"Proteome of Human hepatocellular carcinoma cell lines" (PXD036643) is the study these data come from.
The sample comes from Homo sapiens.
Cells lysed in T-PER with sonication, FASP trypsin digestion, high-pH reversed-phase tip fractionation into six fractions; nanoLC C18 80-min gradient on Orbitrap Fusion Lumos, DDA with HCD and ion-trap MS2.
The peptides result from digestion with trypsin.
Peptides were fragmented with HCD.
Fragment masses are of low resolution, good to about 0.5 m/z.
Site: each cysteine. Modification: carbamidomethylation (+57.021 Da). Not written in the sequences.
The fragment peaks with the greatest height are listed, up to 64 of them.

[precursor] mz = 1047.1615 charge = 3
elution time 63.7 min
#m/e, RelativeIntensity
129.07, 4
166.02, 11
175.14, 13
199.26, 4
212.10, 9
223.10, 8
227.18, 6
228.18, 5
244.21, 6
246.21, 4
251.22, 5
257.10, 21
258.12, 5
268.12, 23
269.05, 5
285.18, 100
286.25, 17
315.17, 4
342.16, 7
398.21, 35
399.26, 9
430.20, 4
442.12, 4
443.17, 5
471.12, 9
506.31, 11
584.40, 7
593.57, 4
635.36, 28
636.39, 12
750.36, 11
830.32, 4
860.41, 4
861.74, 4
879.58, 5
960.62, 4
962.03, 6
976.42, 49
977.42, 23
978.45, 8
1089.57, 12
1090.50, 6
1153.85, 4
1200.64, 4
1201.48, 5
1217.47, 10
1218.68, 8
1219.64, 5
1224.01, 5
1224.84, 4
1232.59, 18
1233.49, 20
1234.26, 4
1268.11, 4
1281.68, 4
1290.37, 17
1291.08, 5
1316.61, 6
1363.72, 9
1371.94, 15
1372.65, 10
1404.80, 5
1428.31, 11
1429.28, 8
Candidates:
* FHIYN(+0.98)GTRPCESVSSSVQLPEDELFAR (fairly high)
Modified residues: deamidation on N5
Chemical formula: C137H207N37O46S
Share of listed intensity explained: 64%
Bond coverage: 14 of 26
Source protein: Ubiquitin carboxyl-terminal hydrolase 9X (USP9X, Q93008)
Observed mass: 3138.463 Da
Order not shown by the fragments: F1-H2, G6-T7, R8-S16, P20-E21, L24-F25
Ions assigned:
y1 175.14
y2 246.21
y4 506.31
y5 635.36
y6 750.36
y8 976.42
y9 1089.57
y10 1217.47
y11 1316.61
y20^2+ 1153.85
y22^2+ 1232.59
y23^2+ 1290.37
y24^2+ 1371.94
y25^2+ 1428.31
b2 285.18
b3 398.21
b17^2+ 962.03
y10-NH3 1200.64
b2-NH3 268.12
a2 257.10
b3 M+1 399.26
y5 M+1 636.39
y8 M+1 977.42
y9 M+1 1090.50